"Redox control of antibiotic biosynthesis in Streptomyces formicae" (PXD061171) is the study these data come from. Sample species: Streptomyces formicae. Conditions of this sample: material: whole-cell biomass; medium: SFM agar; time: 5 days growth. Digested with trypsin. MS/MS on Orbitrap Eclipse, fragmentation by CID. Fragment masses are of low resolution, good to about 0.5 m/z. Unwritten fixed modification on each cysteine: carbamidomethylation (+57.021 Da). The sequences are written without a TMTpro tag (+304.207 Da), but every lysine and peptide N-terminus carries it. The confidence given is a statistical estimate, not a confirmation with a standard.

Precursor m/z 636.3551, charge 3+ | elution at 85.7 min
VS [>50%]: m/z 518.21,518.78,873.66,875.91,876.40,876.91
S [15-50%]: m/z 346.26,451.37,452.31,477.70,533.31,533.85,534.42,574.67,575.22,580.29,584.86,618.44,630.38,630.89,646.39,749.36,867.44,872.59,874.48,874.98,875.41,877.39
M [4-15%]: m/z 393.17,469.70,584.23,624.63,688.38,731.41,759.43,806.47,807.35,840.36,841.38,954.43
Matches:
#1 DRDGATDLLLSLASR (0.99)
Modifications: only the fixed ones | Formula: C74[13C]7H140N22[15N]2O28 | Monoisotopic mass: 1906.0444 Da | Precursor mass error: -0.5 ppm | Matched intensity: 29% | Backbone bonds with an ion: 7 of 14 | Protein match: PAC domain-containing protein (KY5_7695c, A0A291QMM5) | Protein positions: 424-438 | Protein's organism: Streptomyces formicae | Precursor neutral mass: 1906.043 Da | Stretches of unproven order: D1-D3, A5-D7, S11-S14
Peak labels:
346.26 b3^2
518.21 b7^2
533.31 y5
574.67 b8^2
580.29 y11^2
630.38 prec-18^3
646.39 y6
688.38 b10^2
731.41 b11^2 or b4-17
759.43 y7
867.44 b14^2
872.59 y8